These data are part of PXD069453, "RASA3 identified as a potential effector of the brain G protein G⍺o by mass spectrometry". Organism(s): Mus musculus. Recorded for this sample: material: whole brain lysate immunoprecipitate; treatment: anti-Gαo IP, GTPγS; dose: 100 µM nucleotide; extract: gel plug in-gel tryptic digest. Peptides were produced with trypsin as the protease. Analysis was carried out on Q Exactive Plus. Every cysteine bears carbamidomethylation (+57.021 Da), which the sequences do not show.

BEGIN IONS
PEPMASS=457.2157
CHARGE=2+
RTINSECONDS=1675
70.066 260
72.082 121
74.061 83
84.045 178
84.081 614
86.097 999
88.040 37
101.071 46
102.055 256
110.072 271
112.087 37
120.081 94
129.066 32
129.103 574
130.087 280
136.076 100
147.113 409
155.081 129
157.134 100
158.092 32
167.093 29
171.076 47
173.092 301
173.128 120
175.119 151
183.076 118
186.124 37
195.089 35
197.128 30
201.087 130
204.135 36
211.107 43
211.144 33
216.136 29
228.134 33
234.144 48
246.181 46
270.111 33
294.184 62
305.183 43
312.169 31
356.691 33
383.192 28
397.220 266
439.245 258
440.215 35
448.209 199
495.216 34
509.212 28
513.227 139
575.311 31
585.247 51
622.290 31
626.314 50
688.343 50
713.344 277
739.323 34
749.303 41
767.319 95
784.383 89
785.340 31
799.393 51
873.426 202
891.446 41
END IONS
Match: EASLGEASK, carrying a sodium ion in place of a proton (+21.982 Da) at an undetermined site [fairly high, 90%]
Protein: Spectrin beta chain, non-erythrocytic 1 (Sptbn1, Q62261); Location: 1055-1063; Precursor neutral mass: 912.417 Da
Fragment ions:
| m/z | ion |
|---|---|
| 84.045 | immonium E-H2O |
| 84.081 | immonium K-NH3 |
| 86.097 | immonium L/I |
| 102.055 | a1 |
| 129.103 | y1-H2O |
| 130.087 | y1-NH3 |
| 147.113 | y1 |
| 173.092 | a2 |
| 183.076 | b2-H2O |
| 201.087 | b2 |
| 216.136 | y2-H2O |
| 234.144 | y2 |
| 270.111 | b3-H2O |
| 305.183 | y3 |
| 383.192 | b4-H2O |
| 440.215 | b5-H2O |
| 448.209 | precursor-H2O 2+ |
| 495.216 | y5-H2O |
| 513.227 | y5 |
| 626.314 | y6 |
| 713.344 | y7 |
| 739.323 | a8 |
| 749.303 | b8-H2O |
| 767.319 | b8 |
| 784.383 | y8 |